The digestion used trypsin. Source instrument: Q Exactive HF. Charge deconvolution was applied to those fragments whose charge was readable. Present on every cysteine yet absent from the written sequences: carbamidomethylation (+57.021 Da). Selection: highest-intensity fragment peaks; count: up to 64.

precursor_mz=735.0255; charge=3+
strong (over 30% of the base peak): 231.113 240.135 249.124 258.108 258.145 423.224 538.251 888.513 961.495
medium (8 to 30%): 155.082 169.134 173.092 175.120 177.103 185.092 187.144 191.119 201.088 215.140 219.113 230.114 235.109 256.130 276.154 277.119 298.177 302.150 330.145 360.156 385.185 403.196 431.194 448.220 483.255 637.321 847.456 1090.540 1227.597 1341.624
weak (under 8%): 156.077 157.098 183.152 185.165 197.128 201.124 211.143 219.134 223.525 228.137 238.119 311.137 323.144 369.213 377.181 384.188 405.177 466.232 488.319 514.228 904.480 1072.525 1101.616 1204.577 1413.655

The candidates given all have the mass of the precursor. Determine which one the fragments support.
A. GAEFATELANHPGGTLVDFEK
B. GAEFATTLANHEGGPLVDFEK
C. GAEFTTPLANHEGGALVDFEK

The answer is B, GAEFATTLANHEGGPLVDFEK.

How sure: firm
Ion assignments: 258.11 b3, 423.22 y3, 538.25 y4, 258.15 y2-H2O, 249.12 internal EF-CO, 961.50 y9, 277.12 internal EF, 276.15 y2, 1090.54 y10, 637.32 y5, 155.08 internal GP, 215.14 internal TL, 173.09 internal AT, 187.14 internal TL-CO, 230.11 a3, 201.09 internal AE, 191.12 internal FA-CO, 219.11 internal FA, 1227.60 y11, 847.46 y7, 197.13 internal TL-H2O, 211.14 internal PL, 323.14 internal ANH, 405.18 b4, 904.48 y8, 377.18 a4, 1072.53 y10-H2O